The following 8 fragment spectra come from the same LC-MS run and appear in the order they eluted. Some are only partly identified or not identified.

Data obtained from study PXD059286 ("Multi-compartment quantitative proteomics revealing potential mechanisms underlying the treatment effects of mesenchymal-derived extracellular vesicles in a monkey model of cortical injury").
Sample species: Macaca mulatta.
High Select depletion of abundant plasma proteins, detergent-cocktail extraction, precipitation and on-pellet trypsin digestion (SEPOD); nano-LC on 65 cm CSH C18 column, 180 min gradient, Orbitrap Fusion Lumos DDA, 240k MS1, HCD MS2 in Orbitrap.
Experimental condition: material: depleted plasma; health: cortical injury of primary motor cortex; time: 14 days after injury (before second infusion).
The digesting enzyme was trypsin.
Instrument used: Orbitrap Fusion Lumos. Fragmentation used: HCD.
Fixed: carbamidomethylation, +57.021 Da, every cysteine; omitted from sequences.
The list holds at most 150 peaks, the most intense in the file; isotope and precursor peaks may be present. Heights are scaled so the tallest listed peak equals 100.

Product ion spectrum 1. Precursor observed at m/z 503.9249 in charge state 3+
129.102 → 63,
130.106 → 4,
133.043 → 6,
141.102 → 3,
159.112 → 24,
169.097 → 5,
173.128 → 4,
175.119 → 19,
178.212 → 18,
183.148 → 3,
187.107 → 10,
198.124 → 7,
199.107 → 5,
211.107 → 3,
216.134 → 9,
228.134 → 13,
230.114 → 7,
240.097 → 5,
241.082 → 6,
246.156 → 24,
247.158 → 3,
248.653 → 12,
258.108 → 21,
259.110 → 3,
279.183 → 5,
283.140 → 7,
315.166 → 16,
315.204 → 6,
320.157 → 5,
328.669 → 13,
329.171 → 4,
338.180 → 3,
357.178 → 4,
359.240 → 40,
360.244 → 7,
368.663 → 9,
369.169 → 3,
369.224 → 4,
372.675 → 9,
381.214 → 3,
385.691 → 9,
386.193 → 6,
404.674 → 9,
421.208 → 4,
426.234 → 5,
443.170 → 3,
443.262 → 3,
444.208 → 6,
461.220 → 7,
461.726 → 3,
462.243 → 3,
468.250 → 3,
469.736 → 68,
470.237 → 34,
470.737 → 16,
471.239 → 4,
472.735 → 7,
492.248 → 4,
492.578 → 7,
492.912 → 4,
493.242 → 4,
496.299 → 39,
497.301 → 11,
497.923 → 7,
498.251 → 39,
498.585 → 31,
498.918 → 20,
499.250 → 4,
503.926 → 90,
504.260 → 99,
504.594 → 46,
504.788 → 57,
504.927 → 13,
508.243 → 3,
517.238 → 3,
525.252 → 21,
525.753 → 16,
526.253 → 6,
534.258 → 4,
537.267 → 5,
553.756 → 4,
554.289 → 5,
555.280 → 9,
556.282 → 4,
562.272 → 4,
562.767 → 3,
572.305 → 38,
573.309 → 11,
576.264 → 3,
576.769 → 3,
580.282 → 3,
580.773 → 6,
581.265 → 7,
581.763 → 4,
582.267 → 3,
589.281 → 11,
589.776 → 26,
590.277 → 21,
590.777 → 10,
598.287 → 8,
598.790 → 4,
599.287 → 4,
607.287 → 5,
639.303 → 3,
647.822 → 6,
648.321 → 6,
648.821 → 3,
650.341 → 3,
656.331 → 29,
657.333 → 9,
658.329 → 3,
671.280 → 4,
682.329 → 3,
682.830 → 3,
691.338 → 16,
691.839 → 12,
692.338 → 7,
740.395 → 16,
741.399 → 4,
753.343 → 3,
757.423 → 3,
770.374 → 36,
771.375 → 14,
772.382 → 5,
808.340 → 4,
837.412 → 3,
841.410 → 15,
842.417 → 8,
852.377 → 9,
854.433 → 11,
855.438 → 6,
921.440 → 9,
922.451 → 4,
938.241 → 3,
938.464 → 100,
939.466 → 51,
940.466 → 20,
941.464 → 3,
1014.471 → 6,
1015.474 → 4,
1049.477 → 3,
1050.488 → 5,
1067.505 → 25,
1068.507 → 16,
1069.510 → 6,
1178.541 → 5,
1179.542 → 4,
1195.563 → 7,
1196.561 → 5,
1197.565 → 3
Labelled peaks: 175.119 -> y1, 246.156 -> y2, 359.240 -> y3, 496.299 -> y4, 248.653 -> y4^2, 656.331 -> y5, 328.669 -> y5^2, 770.374 -> y6, 385.691 -> y6^2, 841.410 -> y7, 421.208 -> y7^2, 938.464 -> y8, 469.736 -> y8^2, 1067.505 -> y9, 534.258 -> y9^2, 1195.563 -> y10, 598.287 -> y10^2, 647.822 -> y11^2, 691.338 -> y12^2, 216.134 -> b2, 315.204 -> b3, 443.262 -> b4, 572.305 -> b5, 740.395 -> b7, 854.433 -> b8, 1014.471 -> b9, 576.264 -> b10^2, 639.303 -> y5-NH3, 320.157 -> y5-NH3^2, 753.343 -> y6-NH3, 921.440 -> y8-NH3, 461.220 -> y8-NH3^2, 1050.488 -> y9-NH3, 525.252 -> y9-H2O^2, 1178.541 -> y10-NH3, 589.281 -> y10-H2O^2, 589.776 -> y10-NH3^2, 682.329 -> y12-H2O^2, 198.124 -> b2-H2O, 199.107 -> b2-NH3, 426.234 -> b4-NH3, 554.289 -> b5-H2O, 555.280 -> b5-NH3, 837.412 -> b8-NH3, 497.923 -> precursor-H2O^3, 498.251 -> precursor-NH3^3, 503.926 -> precursor^3, 141.102 -> int. PA-CO, 159.112 -> int. SV-CO, 169.097 -> int. PA, 187.107 -> int. SV, 228.134 -> int. VQ, 230.114 -> int. QE-CO, 240.097 -> int. QE-H2O, 258.108 -> int. QE, 283.140 -> int. PAN, 315.166 -> int. SVQ, 357.178 -> int. VQE, 443.170 -> int. PANC, 444.208 -> int. SVQE, 133.043 -> immonium C(cam), 247.158 -> y2+i, 259.110 -> int. QE+i, 329.171 -> y5^2+i, 360.244 -> y3+i, 386.193 -> y6^2+i, 461.726 -> y8-NH3^2+i, 470.237 -> y8^2+i, 470.737 -> y8^2+2i, 471.239 -> y8^2+3i, 497.301 -> y4+i, 498.585 -> precursor-NH3^3+i, 498.918 -> precursor-NH3^3+2i, 499.250 -> precursor-NH3^3+3i, 504.260 -> precursor^3+i, 504.594 -> precursor^3+2i, 504.927 -> precursor^3+3i, 525.753 -> y9-H2O^2+i, 526.253 -> y9-H2O^2+2i, 556.282 -> b5-NH3+i, 573.309 -> b5+i, 576.769 -> b10^2+i, 590.277 -> y10-NH3^2+i, 590.777 -> y10-NH3^2+2i, 598.790 -> y10^2+i, 599.287 -> y10^2+2i, 648.321 -> y11^2+i, 648.821 -> y11^2+2i, 657.333 -> y5+i, 682.830 -> y12-H2O^2+i, 691.839 -> y12^2+i, 692.338 -> y12^2+2i, 741.399 -> b7+i, 771.375 -> y6+i, 772.382 -> y6+2i, 842.417 -> y7+i, 855.438 -> b8+i, 922.451 -> y8-NH3+i, 939.466 -> y8+i, 940.466 -> y8+2i, 941.464 -> y8+3i, 1015.474 -> b9+i, 1068.507 -> y9+i, 1069.510 -> y9+2i, 1179.542 -> y10-NH3+i, 1196.561 -> y10+i, 1197.565 -> y10+2i
Candidate: KSVQEPANCHLAR
Reliability: confident, 99%
Chemical formula: C62H104N22O20S
Calculated monoisotopic mass: 1508.7518 Da
Precursor mass error: +0.7 ppm

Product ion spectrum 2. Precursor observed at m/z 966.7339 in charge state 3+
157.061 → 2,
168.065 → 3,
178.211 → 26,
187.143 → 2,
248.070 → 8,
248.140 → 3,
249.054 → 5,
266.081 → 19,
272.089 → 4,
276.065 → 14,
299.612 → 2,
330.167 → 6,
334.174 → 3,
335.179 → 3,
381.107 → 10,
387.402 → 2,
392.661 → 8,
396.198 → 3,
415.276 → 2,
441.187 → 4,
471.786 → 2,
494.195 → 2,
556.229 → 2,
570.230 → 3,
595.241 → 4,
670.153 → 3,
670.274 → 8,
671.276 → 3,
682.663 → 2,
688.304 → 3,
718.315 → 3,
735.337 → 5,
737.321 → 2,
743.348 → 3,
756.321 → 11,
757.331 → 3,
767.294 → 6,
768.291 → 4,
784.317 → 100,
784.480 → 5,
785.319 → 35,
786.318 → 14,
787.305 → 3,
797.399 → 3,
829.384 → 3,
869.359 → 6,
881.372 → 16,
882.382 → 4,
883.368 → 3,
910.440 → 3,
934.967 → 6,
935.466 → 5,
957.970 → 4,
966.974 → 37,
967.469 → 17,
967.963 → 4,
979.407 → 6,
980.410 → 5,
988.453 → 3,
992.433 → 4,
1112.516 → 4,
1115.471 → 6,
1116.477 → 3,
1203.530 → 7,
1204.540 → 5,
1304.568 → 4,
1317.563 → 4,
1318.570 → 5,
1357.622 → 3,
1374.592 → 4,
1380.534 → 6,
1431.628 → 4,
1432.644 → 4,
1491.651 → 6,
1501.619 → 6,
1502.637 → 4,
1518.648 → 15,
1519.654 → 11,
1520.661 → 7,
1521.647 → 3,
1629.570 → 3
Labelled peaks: 266.081 -> y2, 381.107 -> y3, 494.195 -> y4, 595.241 -> y5, 979.407 -> y9, 1380.534 -> y13, 396.198 -> b3, 556.229 -> b4, 670.274 -> b5, 784.317 -> b6, 392.661 -> b6^2, 881.372 -> b7, 441.187 -> b7^2, 1203.530 -> b10, 1317.563 -> b11, 1374.592 -> b12, 1431.628 -> b13, 1518.648 -> b14, 248.070 -> y2-H2O, 767.294 -> b6-NH3, 1501.619 -> b14-NH3, 756.321 -> a6, 276.065 -> int. DC, 330.167 -> int. TLD, 570.230 -> int. PCSGPA, 671.276 -> b5+i, 757.331 -> a6+i, 768.291 -> b6-NH3+i, 785.319 -> b6+i, 786.318 -> b6+2i, 882.382 -> b7+i, 980.410 -> y9+i, 1204.540 -> b10+i, 1318.570 -> b11+i, 1519.654 -> b14+i, 1520.661 -> b14+2i
Candidate: [Gln->pyro-Glu]-QRQCNNPPPQNGGSPCSGPASETLDCS
Reliability: confident, 99%
Chemical formula: C113H176N38O46S3
Calculated monoisotopic mass: 2897.1763 Da
Precursor mass error: +1.2 ppm

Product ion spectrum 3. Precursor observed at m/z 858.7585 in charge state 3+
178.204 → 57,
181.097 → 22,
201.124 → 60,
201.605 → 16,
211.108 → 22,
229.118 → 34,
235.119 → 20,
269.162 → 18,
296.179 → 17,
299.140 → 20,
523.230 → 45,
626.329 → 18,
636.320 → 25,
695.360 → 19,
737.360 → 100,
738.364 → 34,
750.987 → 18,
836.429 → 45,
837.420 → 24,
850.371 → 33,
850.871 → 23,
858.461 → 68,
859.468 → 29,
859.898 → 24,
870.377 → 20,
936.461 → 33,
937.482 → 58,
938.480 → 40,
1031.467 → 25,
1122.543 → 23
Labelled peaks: 523.230 -> y4, 737.360 -> y6, 836.429 -> y7, 937.482 -> y8, 229.118 -> b2, 211.108 -> b2-H2O, 201.124 -> a2, 235.119 -> int. PH, 738.364 -> y6+i, 938.480 -> y8+i
Candidate: EVVFTQPHSVSGSPGQTVTISCTR
Reliability: fairly confident, 90%
Chemical formula: C109H176N32O38S
Calculated monoisotopic mass: 2573.2544 Da
Precursor mass error: -0.3 ppm

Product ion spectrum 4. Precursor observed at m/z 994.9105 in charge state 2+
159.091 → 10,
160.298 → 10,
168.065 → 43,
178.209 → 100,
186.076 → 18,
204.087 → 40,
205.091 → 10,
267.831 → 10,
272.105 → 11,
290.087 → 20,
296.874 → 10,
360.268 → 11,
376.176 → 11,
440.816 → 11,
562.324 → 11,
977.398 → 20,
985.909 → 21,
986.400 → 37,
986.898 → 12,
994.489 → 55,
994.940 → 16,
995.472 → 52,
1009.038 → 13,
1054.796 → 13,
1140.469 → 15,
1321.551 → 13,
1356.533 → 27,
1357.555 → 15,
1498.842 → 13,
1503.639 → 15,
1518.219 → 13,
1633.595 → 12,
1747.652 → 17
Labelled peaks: 977.398 -> y8, 1140.469 -> y9, 1356.533 -> y11, 1747.652 -> y14, 985.909 -> precursor-H2O^2, 986.400 -> precursor-NH3^2, 986.898 -> precursor-NH3^2+i
Candidate: QLDEFSEYMRTHGCES
Reliability: fairly confident, 90%
Chemical formula: C82H121N23O31S2
Calculated monoisotopic mass: 1987.8040 Da
Precursor mass error: +1.2 ppm

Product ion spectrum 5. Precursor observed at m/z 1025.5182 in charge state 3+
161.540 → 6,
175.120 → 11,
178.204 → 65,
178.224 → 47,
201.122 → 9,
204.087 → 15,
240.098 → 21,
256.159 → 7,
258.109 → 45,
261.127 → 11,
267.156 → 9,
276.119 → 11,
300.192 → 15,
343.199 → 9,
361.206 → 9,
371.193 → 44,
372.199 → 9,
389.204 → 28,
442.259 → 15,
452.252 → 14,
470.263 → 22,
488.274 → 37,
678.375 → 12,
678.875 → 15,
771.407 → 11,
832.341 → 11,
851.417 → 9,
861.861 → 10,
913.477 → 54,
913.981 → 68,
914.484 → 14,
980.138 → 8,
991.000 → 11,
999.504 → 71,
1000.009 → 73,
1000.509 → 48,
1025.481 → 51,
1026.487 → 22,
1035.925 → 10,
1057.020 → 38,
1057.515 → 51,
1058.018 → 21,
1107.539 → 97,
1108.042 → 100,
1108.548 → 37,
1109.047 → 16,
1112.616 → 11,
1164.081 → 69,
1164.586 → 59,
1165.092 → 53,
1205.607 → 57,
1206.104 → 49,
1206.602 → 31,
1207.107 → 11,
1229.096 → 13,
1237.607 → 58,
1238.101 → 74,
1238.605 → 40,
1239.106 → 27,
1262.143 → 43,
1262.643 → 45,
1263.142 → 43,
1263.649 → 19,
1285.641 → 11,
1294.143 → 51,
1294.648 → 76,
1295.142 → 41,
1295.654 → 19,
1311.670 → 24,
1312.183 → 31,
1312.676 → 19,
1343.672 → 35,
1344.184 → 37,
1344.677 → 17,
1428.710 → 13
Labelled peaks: 175.120 -> y1, 1112.616 -> y9, 678.375 -> y11^2, 771.407 -> y13^2, 913.477 -> y16^2, 999.504 -> y18^2, 1057.020 -> y19^2, 1107.539 -> y20^2, 1164.081 -> y21^2, 1237.607 -> y22^2, 1294.143 -> y23^2, 1343.672 -> y24^2, 276.119 -> b3, 389.204 -> b4, 488.274 -> b5, 991.000 -> y18-NH3^2, 1205.607 -> y22-CH4SO^2, 1229.096 -> y22-NH3^2, 1262.143 -> y23-CH4SO^2, 1285.641 -> y23-NH3^2, 258.109 -> b3-H2O, 371.193 -> b4-H2O, 470.263 -> b5-H2O, 361.206 -> a4, 201.122 -> int. SI, 261.127 -> int. IM[Oxidation], 300.192 -> int. SIV, 372.199 -> b4-H2O+i, 678.875 -> y11^2+i, 913.981 -> y16^2+i, 914.484 -> y16^2+2i, 1000.009 -> y18^2+i, 1000.509 -> y18^2+2i, 1057.515 -> y19^2+i, 1058.018 -> y19^2+2i, 1108.042 -> y20^2+i, 1108.548 -> y20^2+2i, 1109.047 -> y20^2+3i, 1164.586 -> y21^2+i, 1165.092 -> y21^2+2i, 1206.104 -> y22-CH4SO^2+i, 1206.602 -> y22-CH4SO^2+2i, 1207.107 -> y22-CH4SO^2+3i, 1238.101 -> y22^2+i, 1238.605 -> y22^2+2i, 1239.106 -> y22^2+3i, 1262.643 -> y23-CH4SO^2+i, 1263.142 -> y23-CH4SO^2+2i, 1263.649 -> y23-CH4SO^2+3i, 1294.648 -> y23^2+i, 1295.142 -> y23^2+2i, 1295.654 -> y23^2+3i, 1344.184 -> y24^2+i, 1344.677 -> y24^2+2i
Candidate: STSIVIM[Oxidation]LTDGDANVGESRPEKIQENVR
Reliability: fairly confident, 90%
Chemical formula: C127H216N38O48S
Calculated monoisotopic mass: 3073.5350 Da
Precursor mass error: -0.7 ppm

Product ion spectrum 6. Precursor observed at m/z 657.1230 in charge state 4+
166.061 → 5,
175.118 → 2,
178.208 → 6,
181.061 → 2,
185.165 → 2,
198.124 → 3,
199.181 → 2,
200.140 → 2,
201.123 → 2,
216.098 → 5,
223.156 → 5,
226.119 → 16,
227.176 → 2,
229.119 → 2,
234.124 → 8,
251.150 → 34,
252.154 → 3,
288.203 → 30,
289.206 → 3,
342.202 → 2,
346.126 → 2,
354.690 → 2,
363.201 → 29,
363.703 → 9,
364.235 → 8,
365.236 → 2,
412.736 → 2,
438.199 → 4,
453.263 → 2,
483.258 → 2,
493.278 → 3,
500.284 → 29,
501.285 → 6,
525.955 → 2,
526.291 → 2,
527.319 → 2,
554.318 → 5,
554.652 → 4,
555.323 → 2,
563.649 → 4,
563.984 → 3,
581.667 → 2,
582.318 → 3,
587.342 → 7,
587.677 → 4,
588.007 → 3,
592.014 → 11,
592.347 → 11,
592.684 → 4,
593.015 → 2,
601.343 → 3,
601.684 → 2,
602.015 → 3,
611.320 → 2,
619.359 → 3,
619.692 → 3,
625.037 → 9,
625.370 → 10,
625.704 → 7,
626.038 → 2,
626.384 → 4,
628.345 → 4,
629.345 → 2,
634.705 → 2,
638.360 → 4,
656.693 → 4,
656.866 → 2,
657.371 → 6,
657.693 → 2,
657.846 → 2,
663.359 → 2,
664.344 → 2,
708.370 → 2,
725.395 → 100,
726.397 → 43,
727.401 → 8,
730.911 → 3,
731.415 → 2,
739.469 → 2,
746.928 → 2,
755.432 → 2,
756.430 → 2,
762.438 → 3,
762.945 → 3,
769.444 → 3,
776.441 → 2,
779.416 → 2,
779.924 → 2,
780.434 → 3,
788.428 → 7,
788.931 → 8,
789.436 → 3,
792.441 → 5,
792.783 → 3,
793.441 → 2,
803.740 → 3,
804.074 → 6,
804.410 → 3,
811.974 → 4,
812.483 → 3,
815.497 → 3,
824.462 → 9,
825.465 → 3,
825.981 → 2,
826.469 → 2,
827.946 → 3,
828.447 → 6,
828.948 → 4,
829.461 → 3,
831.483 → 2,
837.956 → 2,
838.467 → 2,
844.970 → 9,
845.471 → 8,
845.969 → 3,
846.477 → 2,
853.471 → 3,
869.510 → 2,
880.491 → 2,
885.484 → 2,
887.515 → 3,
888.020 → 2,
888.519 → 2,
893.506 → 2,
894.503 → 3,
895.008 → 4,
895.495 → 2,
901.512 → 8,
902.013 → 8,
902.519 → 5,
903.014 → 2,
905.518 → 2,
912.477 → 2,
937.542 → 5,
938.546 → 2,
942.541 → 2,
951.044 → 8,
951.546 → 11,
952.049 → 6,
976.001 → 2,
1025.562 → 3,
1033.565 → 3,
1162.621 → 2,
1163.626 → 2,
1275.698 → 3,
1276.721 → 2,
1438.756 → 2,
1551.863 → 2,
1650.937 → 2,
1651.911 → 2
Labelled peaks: 175.118 -> y1, 288.203 -> y2, 500.284 -> y4, 628.345 -> y5, 725.395 -> y6, 363.201 -> y6^2, 824.462 -> y7, 412.736 -> y7^2, 937.542 -> y8, 251.150 -> b2, 364.235 -> b3, 493.278 -> b4, 664.344 -> b6, 792.441 -> b7, 905.518 -> b8, 453.263 -> b8^2, 1162.621 -> b10, 1275.698 -> b11, 638.360 -> b11^2, 730.911 -> b13^2, 788.428 -> b14^2, 525.955 -> b14^3, 844.970 -> b15^2, 563.649 -> b15^3, 901.512 -> b16^2, 601.343 -> b16^3, 951.044 -> b17^2, 483.258 -> y4-NH3, 611.320 -> y5-NH3, 708.370 -> y6-NH3, 354.690 -> y6-NH3^2, 1276.721 -> y11-NH3, 887.515 -> b8-H2O, 779.416 -> b14-H2O^2, 942.541 -> b17-NH3^2, 223.156 -> a2, 198.124 -> int. PQ-CO, 199.181 -> int. LL-CO, 201.123 -> int. DL-CO, 226.119 -> int. PQ, 227.176 -> int. LL, 229.119 -> int. DL, 342.202 -> int. DLL, 438.199 -> int. PQPD, 252.154 -> b2+i, 289.206 -> y2+i, 363.703 -> y6^2+i, 365.236 -> b3+i, 501.285 -> y4+i, 526.291 -> b14^3+i, 563.984 -> b15^3+i, 629.345 -> y5+i, 726.397 -> y6+i, 727.401 -> y6+2i, 731.415 -> b13^2+i, 779.924 -> b14-H2O^2+i, 788.931 -> b14^2+i, 789.436 -> b14^2+2i, 793.441 -> b7+i, 825.465 -> y7+i, 826.469 -> y7+2i, 845.471 -> b15^2+i, 845.969 -> b15^2+2i, 846.477 -> b15^2+3i, 888.519 -> b8-H2O+i, 902.013 -> b16^2+i, 902.519 -> b16^2+2i, 903.014 -> b16^2+3i, 938.546 -> y8+i, 951.546 -> b17^2+i, 952.049 -> b17^2+2i, 1163.626 -> b10+i
Candidate: LHLEGNKLQELGKDLLVPQPDLR
Reliability: confident, 99%
Chemical formula: C117H197N33O35
Calculated monoisotopic mass: 2624.4650 Da
Precursor mass error: -0.8 ppm

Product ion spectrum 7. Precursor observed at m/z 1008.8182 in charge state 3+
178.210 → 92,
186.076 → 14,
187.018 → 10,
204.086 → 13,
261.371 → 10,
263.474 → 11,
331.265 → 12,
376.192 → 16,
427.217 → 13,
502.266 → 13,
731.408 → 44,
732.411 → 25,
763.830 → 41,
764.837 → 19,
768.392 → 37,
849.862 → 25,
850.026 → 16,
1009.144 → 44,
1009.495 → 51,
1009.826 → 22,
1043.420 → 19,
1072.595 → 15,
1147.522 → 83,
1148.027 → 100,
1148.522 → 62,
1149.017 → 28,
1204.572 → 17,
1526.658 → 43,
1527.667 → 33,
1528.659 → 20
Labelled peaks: 376.192 -> y3, 1043.420 -> y8, 1526.658 -> y12, 763.830 -> y12^2, 1147.522 -> y19^2, 731.408 -> b7, 427.217 -> int. PTLD, 732.411 -> b7+i, 1148.027 -> y19^2+i, 1148.522 -> y19^2+2i, 1149.017 -> y19^2+3i, 1527.667 -> y12+i, 1528.659 -> y12+2i
Candidate: KADVGFLPPFPTLDPEEKCQSYESNR
Reliability: tentative, 60%
Alternative assignments: other (tentative, 40%)

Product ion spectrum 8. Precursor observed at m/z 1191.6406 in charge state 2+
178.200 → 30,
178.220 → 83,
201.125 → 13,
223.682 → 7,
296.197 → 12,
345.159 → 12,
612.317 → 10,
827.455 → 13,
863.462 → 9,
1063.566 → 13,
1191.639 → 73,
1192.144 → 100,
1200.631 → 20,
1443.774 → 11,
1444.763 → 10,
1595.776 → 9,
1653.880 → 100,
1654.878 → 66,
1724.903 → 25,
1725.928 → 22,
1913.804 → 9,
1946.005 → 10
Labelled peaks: 1063.566 -> y8, 1200.631 -> y9, 1443.774 -> y12, 1653.880 -> y14, 827.455 -> y14^2, 1724.903 -> y15, 201.125 -> b2, 296.197 -> b3-H2O, 1191.639 -> precursor^2, 345.159 -> int. LAC, 1192.144 -> precursor^2+i, 1654.878 -> y14+i
Candidate: VTLACLAPLSGVHFQLWRGEK
Reliability: fairly confident, 90%
Chemical formula: C109H172N30O28S
Calculated monoisotopic mass: 2381.2678 Da
Precursor mass error: -0.5 ppm